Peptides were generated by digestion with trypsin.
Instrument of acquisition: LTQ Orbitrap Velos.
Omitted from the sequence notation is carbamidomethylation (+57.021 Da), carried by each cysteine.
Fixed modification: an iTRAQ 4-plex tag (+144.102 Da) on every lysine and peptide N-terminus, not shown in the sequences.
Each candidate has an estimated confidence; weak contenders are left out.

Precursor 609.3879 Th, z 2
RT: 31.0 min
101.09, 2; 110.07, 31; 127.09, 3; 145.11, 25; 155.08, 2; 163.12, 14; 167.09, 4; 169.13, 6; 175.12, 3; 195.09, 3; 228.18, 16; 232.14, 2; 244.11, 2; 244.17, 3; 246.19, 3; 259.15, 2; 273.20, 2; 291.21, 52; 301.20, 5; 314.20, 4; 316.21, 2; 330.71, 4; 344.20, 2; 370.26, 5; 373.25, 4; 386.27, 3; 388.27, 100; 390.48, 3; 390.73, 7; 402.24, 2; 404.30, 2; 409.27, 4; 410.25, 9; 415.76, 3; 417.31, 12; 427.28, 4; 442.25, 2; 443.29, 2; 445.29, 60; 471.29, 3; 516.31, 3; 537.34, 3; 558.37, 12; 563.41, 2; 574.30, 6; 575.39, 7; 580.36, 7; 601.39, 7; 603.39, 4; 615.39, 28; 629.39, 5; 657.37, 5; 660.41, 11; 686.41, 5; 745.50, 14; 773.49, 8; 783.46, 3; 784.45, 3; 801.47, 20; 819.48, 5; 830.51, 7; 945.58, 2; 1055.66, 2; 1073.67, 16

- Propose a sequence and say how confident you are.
  KWGLGPK (0.99)

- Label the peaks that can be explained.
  {"291.21": "y1+", "388.27": "y2+", "445.29": "y3+", "558.37": "y4+", "615.39": "y5+", "801.47": "y6+", "417.31": "b1+", "603.39": "b2+", "660.41": "b3+", "773.49": "b4+", "830.51": "b5+", "415.76": "b5++", "273.20": "y1-H2O+", "370.26": "y2-H2O+", "427.28": "y3-H2O+", "784.45": "y6-NH3+", "575.39": "a2+", "745.50": "a4+", "127.09": "internal GP-CO", "155.08": "internal GP", "244.11": "internal WG", "145.11": "whole tag"}

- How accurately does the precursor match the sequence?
  The expected m/z is 609.3902, making the error -3.7 ppm.

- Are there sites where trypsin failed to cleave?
  The missed-cleavage count is 1, with no cut after K1.

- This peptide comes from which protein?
  H/ACA ribonucleoprotein complex subunit DKC1 (DKC1, O60832), residues 379 to 385.